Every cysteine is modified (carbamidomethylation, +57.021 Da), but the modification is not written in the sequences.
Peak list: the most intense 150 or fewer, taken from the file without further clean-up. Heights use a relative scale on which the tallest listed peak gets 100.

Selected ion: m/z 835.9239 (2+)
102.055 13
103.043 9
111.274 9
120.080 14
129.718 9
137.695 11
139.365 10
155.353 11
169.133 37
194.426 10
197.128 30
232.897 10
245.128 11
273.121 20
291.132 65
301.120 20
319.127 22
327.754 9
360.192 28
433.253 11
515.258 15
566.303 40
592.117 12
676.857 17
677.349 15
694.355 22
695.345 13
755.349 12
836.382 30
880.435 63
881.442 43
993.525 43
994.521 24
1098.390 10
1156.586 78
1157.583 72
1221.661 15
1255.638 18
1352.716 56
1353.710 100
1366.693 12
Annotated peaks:
1156.586: y(8)
1157.583: y(8) iso1
291.132: a(2)
880.435: y(6)
1352.716: y(10)
881.442: y(6) iso1
993.525: y(7)
566.303: y(4)
169.133: PV-CO internal
197.128: PV internal
360.192: PVY internal
994.521: y(7) iso1
319.127: b(2)
694.355: y(5)
301.120: b(2)-H2O
1255.638: y(9)
676.857: y(10)++
515.258: b(4)
677.349: y(5)-NH3
120.080: immonium F
102.055: immonium E
245.128: FP internal
Leading candidate: [Acetyl]-EFPVYLWQPFFR, probability 0.99
Modified residues: acetylation on the N-terminus | Error: +2.4 ppm | Explained intensity: 70% | Species: Homo sapiens | Neutral mass: 1669.833 Da

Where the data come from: Organism: Homo sapiens. Protease: trypsin. Fragmentation used: HCD.